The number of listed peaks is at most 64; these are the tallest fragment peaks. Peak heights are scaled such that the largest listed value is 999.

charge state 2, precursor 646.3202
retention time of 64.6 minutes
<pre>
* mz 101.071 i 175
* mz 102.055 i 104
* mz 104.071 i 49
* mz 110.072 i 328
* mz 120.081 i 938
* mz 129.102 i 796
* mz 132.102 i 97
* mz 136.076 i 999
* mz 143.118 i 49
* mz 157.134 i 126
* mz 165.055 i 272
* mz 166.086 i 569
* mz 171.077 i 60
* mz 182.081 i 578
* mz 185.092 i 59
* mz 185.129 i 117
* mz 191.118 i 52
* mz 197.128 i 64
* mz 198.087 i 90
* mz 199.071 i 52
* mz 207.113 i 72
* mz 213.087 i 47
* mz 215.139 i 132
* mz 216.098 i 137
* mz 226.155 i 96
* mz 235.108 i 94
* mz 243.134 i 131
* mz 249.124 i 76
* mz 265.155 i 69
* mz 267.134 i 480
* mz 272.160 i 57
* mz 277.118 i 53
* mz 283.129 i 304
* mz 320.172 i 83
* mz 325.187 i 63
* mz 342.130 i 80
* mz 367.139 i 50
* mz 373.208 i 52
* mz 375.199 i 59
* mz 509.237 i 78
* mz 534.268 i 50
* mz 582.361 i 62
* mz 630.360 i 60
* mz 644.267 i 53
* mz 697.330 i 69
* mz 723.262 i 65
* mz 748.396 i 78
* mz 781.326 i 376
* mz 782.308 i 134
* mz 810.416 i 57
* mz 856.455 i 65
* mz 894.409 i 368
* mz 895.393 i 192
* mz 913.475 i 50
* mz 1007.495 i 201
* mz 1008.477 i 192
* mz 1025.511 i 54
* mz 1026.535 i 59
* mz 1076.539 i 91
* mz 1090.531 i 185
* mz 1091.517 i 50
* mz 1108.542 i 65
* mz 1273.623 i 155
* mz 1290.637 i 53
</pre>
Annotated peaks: 166.086 -> y1 | 267.134 -> y2 | 630.360 -> y5 | 856.455 -> y7 | 913.475 -> y8 | 1076.539 -> y9 | 216.098 -> b2 | 1025.511 -> b9 | 249.124 -> y2-H2O | 198.087 -> b2-H2O | 199.071 -> b2-NH3 | 644.267 -> b6-H2O | 781.326 -> b7-H2O | 782.308 -> b7-NH3 | 894.409 -> b8-H2O | 895.393 -> b8-NH3 | 1007.495 -> b9-H2O | 1008.477 -> b9-NH3 | 1108.542 -> b10-H2O | 101.071 -> a1 | 197.128 -> internal LT-H2O | 215.139 -> internal LT | 102.055 -> Imm-E | 110.072 -> Imm-H | 120.081 -> Imm-F | 136.076 -> Imm-Y
Possible peptides: {"QSYGPEHLLTF": "99%"}
Elemental formula: C60H86N14O18
Error: +1.1 ppm
Bonds covered: 6 of 10
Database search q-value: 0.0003
Source protein: Vacuolar protein sorting-associated protein 33B (VPS33B, Q9H267)
Organism: Homo sapiens
Neutral mass: 1290.626 Da

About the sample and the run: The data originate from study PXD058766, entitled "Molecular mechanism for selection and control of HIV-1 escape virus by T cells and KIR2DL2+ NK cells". The study covers Homo sapiens and Human immunodeficiency virus 1. Sample conditions: strain: CD4.221-C*12:02; material: B lymphoblastoid cells; treatment: HIV-1 NL4-3 PolV472A infection; genotype: virus Pol V472A mutant; time: 3 days post infection; extract: HLA class I peptides (W6/32 immunoprecipitation); fraction: even fraction pool. The peptides were analyzed without enzymatic digestion. Note that the instrument was Q Exactive HF.